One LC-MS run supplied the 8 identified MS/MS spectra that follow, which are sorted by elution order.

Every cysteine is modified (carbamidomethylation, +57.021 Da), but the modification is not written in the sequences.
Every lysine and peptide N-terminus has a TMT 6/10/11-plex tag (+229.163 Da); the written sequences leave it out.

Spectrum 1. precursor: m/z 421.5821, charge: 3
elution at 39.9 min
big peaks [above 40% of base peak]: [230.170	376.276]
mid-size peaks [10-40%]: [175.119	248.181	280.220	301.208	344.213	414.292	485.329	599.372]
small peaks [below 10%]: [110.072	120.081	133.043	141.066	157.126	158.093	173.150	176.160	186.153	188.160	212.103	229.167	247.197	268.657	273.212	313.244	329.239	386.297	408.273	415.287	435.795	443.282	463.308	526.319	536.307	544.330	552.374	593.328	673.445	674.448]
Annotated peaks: 376.276: y1 +K, 536.307: y2 +C, 268.657: y2++, 593.328: y3 +G, 301.208: b1 +A, 414.292: b2 +L, 485.329: b3 +A, 599.372: b4 +N, 273.212: a1, 386.297: a2, 133.043: imm(C(cam)), 230.170: whole tag
What it could be:
* ALANAGCK: 0.99
Chemical formula: C48[13C]8H97N13[15N]2O15S
Calculated monoisotopic mass: 1261.7218 Da
Bond coverage: 7 of 7

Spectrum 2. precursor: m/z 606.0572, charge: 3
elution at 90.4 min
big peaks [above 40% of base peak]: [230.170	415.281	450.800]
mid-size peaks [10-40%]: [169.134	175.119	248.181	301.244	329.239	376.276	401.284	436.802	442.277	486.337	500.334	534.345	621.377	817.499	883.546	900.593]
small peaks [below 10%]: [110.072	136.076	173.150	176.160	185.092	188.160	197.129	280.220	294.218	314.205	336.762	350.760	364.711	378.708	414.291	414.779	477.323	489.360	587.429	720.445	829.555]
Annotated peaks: 376.276: y1 +K, 477.323: y2 +T, 534.345: y3 +G, 621.377: y4 +S, 720.445: y5 +V, 817.499: y6 +P, 587.429: b1 +K, 294.218: b1++, 350.760: b2++ +L, 829.555: b3 +E, 415.281: b3++, 900.593: b4 +A, 450.800: b4++, 500.334: b5++ +V, 169.134: internal VP-CO, 197.129: internal VP, 230.170: whole tag
What it could be:
* KLEAVPVSGTK: 0.99
Chemical formula: C74[13C]12H149N16[15N]3O22
Calculated monoisotopic mass: 1815.1438 Da
Bond coverage: 10 of 10

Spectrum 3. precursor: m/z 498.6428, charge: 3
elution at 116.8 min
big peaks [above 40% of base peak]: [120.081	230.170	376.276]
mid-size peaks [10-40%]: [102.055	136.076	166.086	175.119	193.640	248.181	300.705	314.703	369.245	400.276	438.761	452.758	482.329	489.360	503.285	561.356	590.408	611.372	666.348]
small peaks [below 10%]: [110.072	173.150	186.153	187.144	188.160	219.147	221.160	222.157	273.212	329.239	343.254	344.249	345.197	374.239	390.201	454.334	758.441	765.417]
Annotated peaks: 376.276: y1 +K, 489.360: y2 +L, 590.408: y3 +T, 193.640: b1++ +R, 314.703: b3++ +LE, 452.758: b5++ +FE, 503.285: b6++ +T, 482.329: b2-NH3, 611.372: b3-NH3, 758.441: b4-NH3, 390.201: internal LEF, 102.055: imm(E), 120.081: imm(F), 230.170: whole tag
What it could be:
* RLEFETLK: 0.99
Chemical formula: C63[13C]8H118N14[15N]2O18
Calculated monoisotopic mass: 1492.9019 Da
Bond coverage: 5 of 7

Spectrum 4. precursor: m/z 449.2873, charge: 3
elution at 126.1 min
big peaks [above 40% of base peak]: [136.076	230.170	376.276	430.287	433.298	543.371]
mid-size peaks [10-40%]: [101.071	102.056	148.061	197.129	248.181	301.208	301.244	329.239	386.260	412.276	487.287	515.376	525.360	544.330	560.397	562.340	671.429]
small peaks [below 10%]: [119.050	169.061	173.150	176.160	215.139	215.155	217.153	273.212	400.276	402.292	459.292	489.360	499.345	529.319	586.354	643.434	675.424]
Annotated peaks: 376.276: y1 +K, 433.298: y2 +G, 217.153: y2++, 562.340: y3 +E, 675.424: y4 +L, 329.239: b1 +V, 430.287: b2 +T, 543.371: b3 +L, 671.429: b4 +Q, 544.330: y3-H2O, 412.276: b2-H2O, 525.360: b3-H2O, 301.244: a1, 402.292: a2, 515.376: a3, 643.434: a4, 197.129: internal TL-H2O, 215.139: internal TL, 101.071: imm(Q), 102.056: imm(E), 230.170: whole tag
What it could be:
* VTLQLEGK: 0.99
Chemical formula: C55[13C]8H110N12[15N]2O17
Calculated monoisotopic mass: 1344.8382 Da
Bond coverage: 7 of 7

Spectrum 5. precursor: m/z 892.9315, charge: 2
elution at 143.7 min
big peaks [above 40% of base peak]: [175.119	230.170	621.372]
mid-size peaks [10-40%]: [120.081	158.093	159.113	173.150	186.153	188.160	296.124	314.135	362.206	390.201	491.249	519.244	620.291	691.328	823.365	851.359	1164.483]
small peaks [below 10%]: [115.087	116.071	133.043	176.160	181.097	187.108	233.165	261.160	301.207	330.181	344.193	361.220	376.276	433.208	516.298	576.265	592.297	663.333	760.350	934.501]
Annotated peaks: 175.119: y1 +R, 361.220: y3 +SV, 621.372: y5 +FL, 934.501: y8 +PTD, 390.201: b1 +C, 519.244: b2 +E, 620.291: b3 +T, 691.328: b4 +A, 851.359: b5 +C, 1164.483: b8 +PTD, 158.093: y1-NH3, 344.193: y3-NH3, 362.206: a1, 491.249: a2, 592.297: a3, 663.333: a4, 823.365: a5, 159.113: internal SV-CO, 187.108: internal SV, 233.165: internal FL-CO, 261.160: internal FL, 296.124: internal PTD-H2O, 314.135: internal PTD, 120.081: imm(F), 133.043: imm(C(cam)), 230.170: whole tag
What it could be:
* CETACPTDFLSVR: 0.99
Chemical formula: C72[13C]4H122N19[15N]O25S2
Calculated monoisotopic mass: 1783.8436 Da
Bond coverage: 8 of 12

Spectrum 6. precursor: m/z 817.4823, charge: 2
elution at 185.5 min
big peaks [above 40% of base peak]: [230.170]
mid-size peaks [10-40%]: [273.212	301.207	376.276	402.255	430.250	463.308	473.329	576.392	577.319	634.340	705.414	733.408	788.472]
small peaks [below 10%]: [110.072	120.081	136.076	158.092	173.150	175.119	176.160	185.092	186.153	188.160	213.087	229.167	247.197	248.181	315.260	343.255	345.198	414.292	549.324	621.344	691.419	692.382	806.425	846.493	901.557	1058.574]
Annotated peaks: 376.276: y1 +K, 463.308: y2 +S, 576.392: y3 +L, 691.419: y4 +D, 788.472: y5 +P, 901.557: y6 +L, 301.207: b1 +A, 430.250: b2 +E, 577.319: b3 +F, 634.340: b4 +G, 733.408: b5 +V, 846.493: b6 +L, 1058.574: b8 +PD, 273.212: a1, 402.255: a2, 549.324: a3, 705.414: a5, 185.092: internal PD-CO, 213.087: internal PD, 120.081: imm(F), 230.170: whole tag
What it could be:
* AEFGVLPDLSK: 0.99
Chemical formula: C70[13C]8H126N14[15N]2O21
Calculated monoisotopic mass: 1632.9493 Da
Bond coverage: 10 of 10

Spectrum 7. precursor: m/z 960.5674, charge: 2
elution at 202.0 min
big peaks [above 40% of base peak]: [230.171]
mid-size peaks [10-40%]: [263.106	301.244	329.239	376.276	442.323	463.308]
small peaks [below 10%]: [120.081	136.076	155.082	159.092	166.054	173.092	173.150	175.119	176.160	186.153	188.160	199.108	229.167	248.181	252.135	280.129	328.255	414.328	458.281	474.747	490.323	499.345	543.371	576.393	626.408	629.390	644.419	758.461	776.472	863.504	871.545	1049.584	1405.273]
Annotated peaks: 376.276: y1 +K, 463.308: y2 +S, 576.393: y3 +L, 776.472: y5 +AE, 863.504: y6 +S, 1049.584: y7 +W, 329.239: b1 +V, 442.323: b2 +L, 543.371: b3 +T, 644.419: b4 +T, 758.461: b5 +N, 871.545: b6 +L, 626.408: b4-H2O, 301.244: a1, 414.328: a2, 159.092: imm(W), 230.171: whole tag
What it could be:
* VLTTNLWSAELSK: 0.99
Chemical formula: C82[13C]8H148N18[15N]2O25
Calculated monoisotopic mass: 1919.1134 Da
Bond coverage: 11 of 12

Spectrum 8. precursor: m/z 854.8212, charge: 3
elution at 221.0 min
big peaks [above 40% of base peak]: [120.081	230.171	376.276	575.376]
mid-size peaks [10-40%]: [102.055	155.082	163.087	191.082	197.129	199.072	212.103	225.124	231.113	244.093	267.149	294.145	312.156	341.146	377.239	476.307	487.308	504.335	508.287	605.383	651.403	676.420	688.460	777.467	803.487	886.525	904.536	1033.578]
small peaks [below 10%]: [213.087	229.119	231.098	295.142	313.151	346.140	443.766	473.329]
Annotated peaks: 376.276: y1 +K, 504.335: y2 +Q, 605.383: y3 +T, 676.420: y4 +A, 777.467: y5 +T, 377.239: b1 +F, 476.307: b2 +V, 575.376: b3 +V, 688.460: b4 +L, 803.487: b5 +D, 904.536: b6 +T, 1033.578: b7 +E, 487.308: y2-NH3, 886.525: b6-H2O, 155.082: internal PG, 197.129: internal VP, 212.103: internal PGG, 213.087: internal TE-H2O, 229.119: internal LD, 231.098: internal TE, 244.093: internal GGE, 341.146: internal PGGE, 102.055: imm(E), 120.081: imm(F), 230.171: whole tag
What it could be:
* FVVLDTELSVPGGELTATQK: 0.99
Chemical formula: C110[13C]8H194N24[15N]2O36
Calculated monoisotopic mass: 2561.4358 Da
Bond coverage: 12 of 19

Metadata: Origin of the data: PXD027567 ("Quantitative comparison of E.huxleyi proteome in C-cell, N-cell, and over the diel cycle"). Sample: Emiliania huxleyi. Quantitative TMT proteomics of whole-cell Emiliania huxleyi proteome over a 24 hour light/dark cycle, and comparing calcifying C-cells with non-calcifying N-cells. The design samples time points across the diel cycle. Cells sonicated in SDS buffer, FASP/on-filter tryptic digest, TMT labelling, C18 desalting; nanoLC (EASY-nLC 1000, C18, 4 h gradient) on Q Exactive HF. The protease here was trypsin. Instrument: Q Exactive HF, HCD.